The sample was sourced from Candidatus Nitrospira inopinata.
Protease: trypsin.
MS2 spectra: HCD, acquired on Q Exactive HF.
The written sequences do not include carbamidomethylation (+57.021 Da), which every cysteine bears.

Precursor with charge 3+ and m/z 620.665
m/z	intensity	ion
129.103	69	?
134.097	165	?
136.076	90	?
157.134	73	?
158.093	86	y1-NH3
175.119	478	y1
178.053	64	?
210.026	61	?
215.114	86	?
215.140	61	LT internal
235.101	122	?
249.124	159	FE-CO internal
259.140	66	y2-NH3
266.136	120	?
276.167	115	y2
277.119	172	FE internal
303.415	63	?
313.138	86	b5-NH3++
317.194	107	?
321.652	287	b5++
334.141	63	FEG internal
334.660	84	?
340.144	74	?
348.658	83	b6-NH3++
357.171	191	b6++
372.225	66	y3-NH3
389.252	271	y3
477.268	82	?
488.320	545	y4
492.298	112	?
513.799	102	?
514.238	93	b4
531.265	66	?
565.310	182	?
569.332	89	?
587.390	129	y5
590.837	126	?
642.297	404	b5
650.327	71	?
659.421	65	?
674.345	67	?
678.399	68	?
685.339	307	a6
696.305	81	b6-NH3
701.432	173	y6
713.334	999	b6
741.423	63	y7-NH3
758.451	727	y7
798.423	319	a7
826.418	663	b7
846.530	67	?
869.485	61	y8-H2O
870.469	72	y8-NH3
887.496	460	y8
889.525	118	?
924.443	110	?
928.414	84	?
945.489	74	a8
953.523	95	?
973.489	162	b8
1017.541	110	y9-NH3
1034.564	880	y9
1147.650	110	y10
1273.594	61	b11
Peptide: NRENQAIFEGNVVLTR
Estimated confidence: high
Alternative assignments: n/a
PTMs: none | Elemental formula: C79H130N26O26 | Calculated mass: 1858.9650 Da | Matched intensity: 76% | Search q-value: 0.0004 | Order taken from the database: N1-N4